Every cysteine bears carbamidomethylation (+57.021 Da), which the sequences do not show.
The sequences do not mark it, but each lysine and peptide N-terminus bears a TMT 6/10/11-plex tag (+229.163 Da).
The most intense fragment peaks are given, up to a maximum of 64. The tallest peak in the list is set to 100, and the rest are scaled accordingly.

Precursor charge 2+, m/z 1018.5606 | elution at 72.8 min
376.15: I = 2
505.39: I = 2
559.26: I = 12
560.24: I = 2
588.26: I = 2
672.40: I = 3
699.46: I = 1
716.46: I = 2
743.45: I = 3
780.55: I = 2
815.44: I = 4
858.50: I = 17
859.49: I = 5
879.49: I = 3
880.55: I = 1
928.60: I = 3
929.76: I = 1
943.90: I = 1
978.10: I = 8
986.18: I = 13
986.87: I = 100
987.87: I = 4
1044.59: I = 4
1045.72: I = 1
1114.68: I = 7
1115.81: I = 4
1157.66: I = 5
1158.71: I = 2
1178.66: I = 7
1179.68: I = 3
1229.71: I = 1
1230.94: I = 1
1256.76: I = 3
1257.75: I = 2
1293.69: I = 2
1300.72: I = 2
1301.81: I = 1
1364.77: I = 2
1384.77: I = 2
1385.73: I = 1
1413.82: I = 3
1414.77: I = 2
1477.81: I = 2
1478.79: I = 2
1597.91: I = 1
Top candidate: TLDIADWLVQM(ox)EK
Match probability: 99%
Other possibilities: none in contention
Modifications: oxidation on M11; Molecular formula: C86[13C]8H152N18[15N]2O27S; Matched intensity: 34%; Bond coverage: 10 of 12; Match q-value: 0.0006; Precursor neutral mass: 2035.107 Da; Order not fixed by the main ion series: T1-D3
Fragment matches: b6 at 858.50, b3 at 559.26, y7 at 1178.66, b6 iso1 at 859.49, b8 at 1157.66, b7 at 1044.59, b9 at 1256.76, b4 at 672.40, y7 iso1 at 1179.68, y5 at 879.49, b5 at 743.45, y1 at 376.15, y10 at 1477.81, y9 at 1364.77, b10 at 1384.77, b3 iso1 at 560.24, b8 iso1 at 1158.71, y2 at 505.39, b9 iso1 at 1257.75, y10 iso1 at 1478.79, b7 iso1 at 1045.72, y5 iso1 at 880.55, b10 iso1 at 1385.73

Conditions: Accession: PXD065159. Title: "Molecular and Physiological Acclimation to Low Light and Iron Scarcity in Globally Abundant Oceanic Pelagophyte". Sampled organism(s): Pelagomonas calceolata. Sample conditions: strain: CCMP1756; material: cells; medium: Aquil synthetic seawater; mixed conditions: iron replete, deplete and resupply at high and low light, day and night, plus pooled reference; fraction: 4. For digestion, trypsin was used. Note that the data were acquired on LTQ Orbitrap Velos with CID fragmentation. Fragment masses are of low resolution, good to about 0.5 m/z.